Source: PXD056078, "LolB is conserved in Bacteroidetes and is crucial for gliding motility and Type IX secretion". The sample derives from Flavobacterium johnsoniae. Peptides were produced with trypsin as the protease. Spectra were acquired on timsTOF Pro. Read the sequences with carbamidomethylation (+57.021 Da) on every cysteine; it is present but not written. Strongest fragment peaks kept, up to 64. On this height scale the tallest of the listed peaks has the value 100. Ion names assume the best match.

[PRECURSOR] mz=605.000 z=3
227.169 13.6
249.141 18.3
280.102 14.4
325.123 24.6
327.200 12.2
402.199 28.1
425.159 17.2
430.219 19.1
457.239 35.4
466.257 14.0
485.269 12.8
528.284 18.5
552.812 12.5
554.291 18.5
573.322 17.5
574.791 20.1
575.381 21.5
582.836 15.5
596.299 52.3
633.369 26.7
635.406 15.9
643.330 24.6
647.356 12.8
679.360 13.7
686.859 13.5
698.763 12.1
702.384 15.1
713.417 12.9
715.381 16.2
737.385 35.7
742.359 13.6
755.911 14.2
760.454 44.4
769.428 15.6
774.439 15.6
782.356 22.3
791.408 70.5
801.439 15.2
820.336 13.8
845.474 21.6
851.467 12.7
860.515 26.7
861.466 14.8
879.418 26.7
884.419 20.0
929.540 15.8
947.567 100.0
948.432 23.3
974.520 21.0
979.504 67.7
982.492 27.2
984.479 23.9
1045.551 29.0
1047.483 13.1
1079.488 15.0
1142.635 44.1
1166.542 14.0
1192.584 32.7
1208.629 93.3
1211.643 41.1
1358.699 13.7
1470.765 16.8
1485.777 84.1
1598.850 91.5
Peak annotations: y16 1598.850; y15 1485.777; y16-NH3++ 791.408; y11 1142.635; y10 1045.551; y8 845.474; y9 974.520; y7 774.439; y13++ 679.360
What it could be:
#1 TLIGATNPAEAAEGTIRK, 90%
Modified residues: none
Molecular formula: C77H133N23O27
Monoisotopic mass: 1811.9741 Da
Matched intensity: 23%
Cleavages seen: 8 of 17
Taxon: Flavobacterium johnsoniae
Precursor neutral mass: 1811.978 Da